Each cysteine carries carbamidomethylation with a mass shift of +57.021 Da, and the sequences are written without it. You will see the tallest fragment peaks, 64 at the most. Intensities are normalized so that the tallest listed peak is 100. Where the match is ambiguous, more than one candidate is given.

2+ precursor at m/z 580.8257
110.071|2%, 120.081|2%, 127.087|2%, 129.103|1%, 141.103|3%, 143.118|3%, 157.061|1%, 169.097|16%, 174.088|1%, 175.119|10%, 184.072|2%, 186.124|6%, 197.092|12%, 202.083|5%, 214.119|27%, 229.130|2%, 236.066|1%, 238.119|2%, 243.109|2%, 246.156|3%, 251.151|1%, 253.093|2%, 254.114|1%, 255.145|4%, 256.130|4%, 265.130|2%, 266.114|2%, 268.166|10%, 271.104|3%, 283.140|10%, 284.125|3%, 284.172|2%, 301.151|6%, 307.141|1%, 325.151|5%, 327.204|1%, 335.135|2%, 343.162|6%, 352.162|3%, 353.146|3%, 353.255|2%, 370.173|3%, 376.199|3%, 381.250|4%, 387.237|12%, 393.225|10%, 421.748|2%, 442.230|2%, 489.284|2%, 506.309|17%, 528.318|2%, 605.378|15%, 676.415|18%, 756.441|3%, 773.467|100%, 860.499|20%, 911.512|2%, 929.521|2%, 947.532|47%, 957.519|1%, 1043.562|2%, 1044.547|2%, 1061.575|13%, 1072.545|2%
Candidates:
#1 VNSSPAVIFAR, firm, 99%
Modifications: none
Elemental formula: C52H85N15O15
Monoisotopic mass: 1159.6350 Da
Cleavages seen: 10 of 10
Protein: Choline O-acetyltransferase (CHAT, P28329)
Species: Homo sapiens
Observed mass: 1159.637 Da
Residues whose order the peaks leave open: none
Ion assignments: 175.119 (y1) | 246.156 (y2) | 393.225 (y3) | 506.309 (y4) | 605.378 (y5) | 676.415 (y6) | 773.467 (y7) | 387.237 (y7 2+) | 860.499 (y8) | 947.532 (y9) | 1061.575 (y10) | 214.119 (b2) | 301.151 (b3) | 229.130 (y2-NH3) | 376.199 (y3-NH3) | 489.284 (y4-NH3) | 756.441 (y7-NH3) | 421.748 (y8-H2O 2+) | 929.521 (y9-H2O) | 1043.562 (y10-H2O) | 1044.547 (y10-NH3) | 197.092 (b2-NH3) | 283.140 (b3-H2O) | 284.125 (b3-NH3) | 370.173 (b4-H2O) | 186.124 (a2) | 141.103 (int. PA-CO) | 169.097 (int. PA) | 174.088 (int. NS-CO) | 184.072 (int. NS-H2O) | 202.083 (int. NS) | 238.119 (int. SPA-H2O) | 256.130 (int. SPA) | 268.166 (int. PAV) | 343.162 (int. SSPA) | 381.250 (int. PAVI) | 528.318 (int. PAVIF) | 120.081 (immonium F)

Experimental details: Sample from Homo sapiens. Sample conditions: clinical group: histologically normal; time: fetal; material: placenta; extract: basic reversed-phase peptide fractionation; method: basic reversed-phase fractionation, LTQ Orbitrap Elite; fraction: 18. The spectra were recorded with HCD fragmentation.